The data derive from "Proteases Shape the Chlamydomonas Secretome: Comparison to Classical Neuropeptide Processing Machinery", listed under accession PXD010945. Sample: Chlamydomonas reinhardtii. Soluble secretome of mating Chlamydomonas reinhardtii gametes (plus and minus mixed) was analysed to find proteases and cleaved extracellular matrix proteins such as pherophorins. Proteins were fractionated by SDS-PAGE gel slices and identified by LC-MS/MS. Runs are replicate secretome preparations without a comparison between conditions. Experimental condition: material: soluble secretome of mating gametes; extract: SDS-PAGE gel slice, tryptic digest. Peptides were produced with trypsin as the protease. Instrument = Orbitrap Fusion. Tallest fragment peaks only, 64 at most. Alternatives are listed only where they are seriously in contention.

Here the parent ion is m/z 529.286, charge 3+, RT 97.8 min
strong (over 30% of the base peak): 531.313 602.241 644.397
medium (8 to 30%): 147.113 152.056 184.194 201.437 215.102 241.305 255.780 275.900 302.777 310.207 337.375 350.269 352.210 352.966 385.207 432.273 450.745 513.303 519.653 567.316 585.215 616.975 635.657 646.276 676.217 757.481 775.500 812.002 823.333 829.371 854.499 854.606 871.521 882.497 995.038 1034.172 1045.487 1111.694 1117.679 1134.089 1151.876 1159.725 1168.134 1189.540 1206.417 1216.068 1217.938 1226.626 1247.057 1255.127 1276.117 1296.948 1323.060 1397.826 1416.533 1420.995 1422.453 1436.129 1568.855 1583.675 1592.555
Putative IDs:
#1 VDSEGNINIIEAAIK - 0.99
Mods: none | Bonds covered: 7 of 14 | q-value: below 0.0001 | From protein: NAD(P)-binding domain-containing protein (CHLRE_06g300700v5, A0A2K3DR14) | Protein positions: 132-146 | Protein's organism: Chlamydomonas reinhardtii | Measured neutral mass: 1584.836 Da | Order not shown by the fragments: V1-D2, S3-N6, E11-I14
Assignments:
- y1, 147.113
- b2, 215.102
- IEAA internal, 385.207
- y5-18, 513.303
- y5, 531.313
- b6-17, 585.215
- b6, 602.241
- y6, 644.397
- y7, 757.481
- b8, 829.371
- y8-17, 854.499
- y8, 871.521